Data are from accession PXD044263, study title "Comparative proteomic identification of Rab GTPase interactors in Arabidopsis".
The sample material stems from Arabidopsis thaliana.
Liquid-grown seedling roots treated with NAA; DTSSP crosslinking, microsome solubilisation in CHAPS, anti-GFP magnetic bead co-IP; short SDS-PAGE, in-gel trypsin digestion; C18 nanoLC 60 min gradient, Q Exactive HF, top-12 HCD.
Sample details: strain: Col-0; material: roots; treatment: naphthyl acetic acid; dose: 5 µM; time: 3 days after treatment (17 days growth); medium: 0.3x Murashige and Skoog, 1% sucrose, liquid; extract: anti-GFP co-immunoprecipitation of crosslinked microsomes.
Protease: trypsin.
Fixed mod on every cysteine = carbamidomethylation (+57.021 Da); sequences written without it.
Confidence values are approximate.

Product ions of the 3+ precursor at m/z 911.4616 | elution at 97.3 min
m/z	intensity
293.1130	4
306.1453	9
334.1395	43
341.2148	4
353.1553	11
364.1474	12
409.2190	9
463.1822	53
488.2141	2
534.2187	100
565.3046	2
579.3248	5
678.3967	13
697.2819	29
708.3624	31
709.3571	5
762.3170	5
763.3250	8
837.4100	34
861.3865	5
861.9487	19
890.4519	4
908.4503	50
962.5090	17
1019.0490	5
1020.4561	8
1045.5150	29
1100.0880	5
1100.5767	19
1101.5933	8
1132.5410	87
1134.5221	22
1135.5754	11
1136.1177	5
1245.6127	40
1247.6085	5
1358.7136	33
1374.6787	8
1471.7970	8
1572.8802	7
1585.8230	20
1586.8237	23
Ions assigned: 409.2190 y3 | 708.3624 y6 | 837.4100 y7 | 908.4503 y8 | 1045.5150 y9 | 1132.5410 y10 | 1245.6127 y11 | 1358.7136 y12 | 1471.7970 y13 | 1585.8230 y14 | 861.9487 y15^2+ | 1100.0880 y19^2+ | 334.1395 b3 | 463.1822 b4 | 534.2187 b5 | 697.2819 b6 | 1374.6787 b12 | 890.4519 y8-H2O | 306.1453 a3 | 293.1130 internal YE | 353.1553 internal THN | 364.1474 internal YEA | 1586.8237 y14 M+1
Ranked matches:
- [Delta:H(2)C(2)]-SGYEAYLVTHNLLISHAEAVEAYR	0.90
Modified residues: an acetaldehyde adduct on the N-terminus; Precursor error: +0.9 ppm; Explained intensity: 81%; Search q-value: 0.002; Observed mass: 2731.363 Da; Stretches of unproven order: S1-Y3, L7-T9, A19-E21, A22-R24